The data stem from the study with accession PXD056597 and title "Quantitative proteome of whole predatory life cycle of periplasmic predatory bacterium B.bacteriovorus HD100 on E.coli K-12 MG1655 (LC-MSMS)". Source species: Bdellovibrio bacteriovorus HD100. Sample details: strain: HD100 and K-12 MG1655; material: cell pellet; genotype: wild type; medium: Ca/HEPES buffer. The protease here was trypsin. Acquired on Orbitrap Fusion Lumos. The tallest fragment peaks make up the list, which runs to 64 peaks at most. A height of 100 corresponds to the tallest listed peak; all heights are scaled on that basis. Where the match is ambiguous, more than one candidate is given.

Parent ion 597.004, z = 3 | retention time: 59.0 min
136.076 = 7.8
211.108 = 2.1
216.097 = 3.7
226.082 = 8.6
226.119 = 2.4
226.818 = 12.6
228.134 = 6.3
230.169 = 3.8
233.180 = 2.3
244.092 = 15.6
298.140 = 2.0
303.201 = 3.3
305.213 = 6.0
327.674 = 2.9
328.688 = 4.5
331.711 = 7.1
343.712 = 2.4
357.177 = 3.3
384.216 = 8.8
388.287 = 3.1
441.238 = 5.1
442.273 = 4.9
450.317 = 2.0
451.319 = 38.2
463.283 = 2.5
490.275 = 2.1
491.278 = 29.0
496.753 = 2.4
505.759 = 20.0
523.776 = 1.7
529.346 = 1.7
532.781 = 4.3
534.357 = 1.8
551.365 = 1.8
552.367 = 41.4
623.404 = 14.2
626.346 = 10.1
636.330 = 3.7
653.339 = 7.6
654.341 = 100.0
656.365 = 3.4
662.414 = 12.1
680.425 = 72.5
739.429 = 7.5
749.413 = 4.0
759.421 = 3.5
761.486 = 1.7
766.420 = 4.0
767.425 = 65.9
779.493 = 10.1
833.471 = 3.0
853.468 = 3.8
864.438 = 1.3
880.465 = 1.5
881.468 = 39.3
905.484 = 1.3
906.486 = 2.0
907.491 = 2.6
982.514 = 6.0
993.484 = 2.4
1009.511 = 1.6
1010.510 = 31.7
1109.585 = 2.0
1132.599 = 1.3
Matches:
- [TMTpro]-GEYLNEVGATK[TMTpro] (99%)
Theoretical neutral mass: 1787.9915 Da
Intensity explained: 82%
From protein: ABC-type organic solvent transporter, solute-binding periplasmic protein (Bd3120, Q6MIN3)
Position in protein: 288-298
Neutral mass: 1787.990 Da
Peaks accounted for: immonium Y at 136.076; internal-NE-CO at 216.097; internal-NE-H2O at 226.082; internal-LN at 228.134; internal-NE at 244.092; y3-H2O^2 at 303.201; intact tag at 305.213; y4-H2O^2 at 331.711; internal-LNE at 357.177; y1 at 451.319; a2 at 463.283; b2 at 491.278; y2-H2O at 534.357; y2 at 552.367; y3 at 623.404; a3 at 626.346; b3-H2O at 636.330; b3 at 654.341; y4-H2O at 662.414; y4 at 680.425; a4 at 739.429; b4-H2O at 749.413; y5-H2O at 761.486; b4 at 767.425; y5 at 779.493; a5 at 853.468; b5-NH3 at 864.438; b5 at 881.468; a6 at 982.514; b6-NH3 at 993.484; b6 at 1010.510; b7 at 1109.585